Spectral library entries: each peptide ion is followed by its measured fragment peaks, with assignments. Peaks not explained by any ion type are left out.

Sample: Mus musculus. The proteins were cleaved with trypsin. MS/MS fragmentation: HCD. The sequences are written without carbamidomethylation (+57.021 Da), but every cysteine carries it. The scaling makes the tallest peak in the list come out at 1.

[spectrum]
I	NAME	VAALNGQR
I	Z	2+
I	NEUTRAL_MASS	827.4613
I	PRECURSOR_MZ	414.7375
86.097 1.000 Imm-L/I, 72.081 0.419 Imm-V, 175.119 0.367 y1, 171.113 0.289 b2, 143.118 0.276 a2
242.149 0.178 b3, 406.220 0.133 prec-NH3^2+, 84.045 0.133 Imm-Q-NH3, 101.071 0.117 Imm-Q, 474.244 0.100 y4
587.322 0.090 y5, 112.087 0.077 Imm-R-NH3, 658.360 0.076 y6, 360.200 0.074 y3, 158.093 0.074 y1-NH3
Probability: 98%

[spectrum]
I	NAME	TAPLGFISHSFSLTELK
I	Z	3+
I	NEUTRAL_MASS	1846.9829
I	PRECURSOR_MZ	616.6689
183.149 1.000 internal PL-CO, 145.097 0.870 a2, 733.387 0.811 y13^2+, 789.928 0.483 y14^2+, 838.456 0.471 y15^2+
559.307 0.458 y15^3+, 260.197 0.447 y2, 129.102 0.375 y1-H2O, 924.501 0.364 b9, 147.112 0.357 y1
211.144 0.341 internal PL, 1148.590 0.337 y10, 173.092 0.304 b2, 1061.559 0.199 y9, 690.404 0.188 y6
201.123 0.184 internal IS, 415.234 0.184 internal PLGF, 130.086 0.183 y1-NH3, 268.165 0.177 internal PLG, 837.465 0.174 y7
724.388 0.155 y13-H2O^2+, 574.801 0.151 y10^2+, 173.128 0.135 internal IS-CO, 318.180 0.130 internal LGF, 724.877 0.127 y13-NH3^2+
531.285 0.117 y9^2+, 704.873 0.100 y12^2+, 490.286 0.098 y4, 829.440 0.098 y15-H2O^2+, 1261.668 0.093 y11
631.837 0.085 y11^2+ 13C, 631.336 0.083 y11^2+, 389.240 0.081 y3, 780.919 0.078 y14-H2O^2+, 622.342 0.076 y11-H2O^2+
565.792 0.072 y10-H2O^2+, 215.139 0.070 internal LT, 242.186 0.066 y2-H2O, 270.146 0.065 b3, 371.233 0.064 y3-H2O
205.096 0.063 internal GF, 171.113 0.063 internal LG
Probability: 99%

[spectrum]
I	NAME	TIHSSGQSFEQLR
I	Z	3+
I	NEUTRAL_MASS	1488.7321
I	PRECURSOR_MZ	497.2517
120.081 1.000 Imm-F, 545.303 0.867 y4, 110.072 0.550 Imm-H, 175.119 0.517 y1, 187.144 0.407 a2
779.406 0.356 y6, 416.261 0.348 y3, 692.374 0.333 y5, 352.197 0.169 b3, 527.290 0.151 y4-H2O
288.203 0.139 y2, 215.139 0.136 b2, 711.336 0.107 b7, 158.092 0.102 y1-NH3, 565.277 0.095 b6-H2O
798.364 0.094 b8, 399.232 0.089 y3-NH3, 197.128 0.081 b2-H2O, 508.250 0.078 b5-H2O, 225.098 0.072 internal HS
583.282 0.072 b6, 528.281 0.072 y4-NH3, 251.150 0.069 internal IH
Probability: 99%

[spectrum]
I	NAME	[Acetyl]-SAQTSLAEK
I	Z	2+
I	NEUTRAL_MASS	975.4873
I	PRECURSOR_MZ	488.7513
86.097 1.000 Imm-L/I, 129.102 0.762 y1-H2O, 147.113 0.531 y1, 183.076 0.435 b2-H2O, 84.081 0.416 Imm-K-NH3
648.358 0.261 y6, 130.086 0.242 y1-NH3, 101.071 0.188 Imm-Q, 84.045 0.185 Imm-E-H2O, 102.055 0.171 a1
347.192 0.170 y3, 547.309 0.154 y5, 276.155 0.123 y2, 379.705 0.109 y7-H2O^2+, 201.087 0.107 b2
258.145 0.099 y2-H2O, 130.050 0.099 b1, 759.389 0.076 y7-NH3
Probability: 99%

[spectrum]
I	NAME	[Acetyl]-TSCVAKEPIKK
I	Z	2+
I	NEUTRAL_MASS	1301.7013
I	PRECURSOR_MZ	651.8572
129.102 1.000 y1-H2O, 147.113 0.699 y1, 813.519 0.474 y7, 275.208 0.348 y2, 818.363 0.328 b7
485.347 0.313 y4, 130.086 0.282 y1-NH3, 373.119 0.202 b3-H2O, 213.087 0.165 b2-H2O, 912.584 0.156 y8
580.331 0.156 y10^2+, 391.125 0.150 b3, 144.065 0.139 b1, 490.195 0.138 b4, 1028.495 0.133 b9
561.230 0.132 b5, 133.043 0.129 Imm-C(cam), 339.238 0.109 internal PIK, 257.198 0.101 y2-H2O, 742.475 0.090 y6
642.853 0.083 prec-H2O^2+, 800.361 0.083 b7-H2O
Probability: 99%